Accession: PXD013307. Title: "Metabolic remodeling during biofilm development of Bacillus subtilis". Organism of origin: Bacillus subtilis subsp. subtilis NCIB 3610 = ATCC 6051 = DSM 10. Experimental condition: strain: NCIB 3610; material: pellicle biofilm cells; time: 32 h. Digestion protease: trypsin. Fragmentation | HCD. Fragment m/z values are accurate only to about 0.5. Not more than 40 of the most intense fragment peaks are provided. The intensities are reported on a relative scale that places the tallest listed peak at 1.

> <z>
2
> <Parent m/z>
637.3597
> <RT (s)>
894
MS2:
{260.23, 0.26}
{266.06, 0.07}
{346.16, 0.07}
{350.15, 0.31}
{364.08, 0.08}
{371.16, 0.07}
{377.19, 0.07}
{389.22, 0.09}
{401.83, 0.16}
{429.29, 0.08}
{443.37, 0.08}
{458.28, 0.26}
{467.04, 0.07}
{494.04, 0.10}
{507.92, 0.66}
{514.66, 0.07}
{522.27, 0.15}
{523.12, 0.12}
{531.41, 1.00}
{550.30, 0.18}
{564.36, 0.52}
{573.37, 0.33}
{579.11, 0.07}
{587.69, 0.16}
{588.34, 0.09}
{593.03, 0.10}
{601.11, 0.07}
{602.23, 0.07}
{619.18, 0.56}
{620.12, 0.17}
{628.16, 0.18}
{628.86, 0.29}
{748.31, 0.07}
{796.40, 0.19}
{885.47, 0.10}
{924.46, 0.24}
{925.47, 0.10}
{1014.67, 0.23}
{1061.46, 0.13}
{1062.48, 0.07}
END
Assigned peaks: 260.23 (y2 +LK), 389.22 (y3 +E), 796.40 (y6 +NRH), 924.46 (y7 +Q), 1061.46 (y8 +H), 531.41 (y8++), 587.69 (y9++ +L), 350.15 (b3 +VLH), 748.31 (b6 +QNR), 885.47 (b7 +H), 443.37 (b7++), 507.92 (b8++ +E), 564.36 (b9++ +L), 371.16 (y3-H2O), 522.27 (y8-H2O++), 628.16 (parent-H2O++), 925.47 (y7 M+1), 1062.48 (y8 M+1)
Best hit: VLHQNRHELK
How sure: 0.99
Also possible: n/a
Calculated monoisotopic mass: 1272.7051 Da | Precursor mass error: -0.2 ppm | Explained intensity: 57% | Backbone bonds with an ion: 8 of 9 | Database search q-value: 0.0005 | Taxon: Bacillus subtilis | Precursor neutral mass: 1272.705 Da | Order not fixed by the main ion series: N5-R6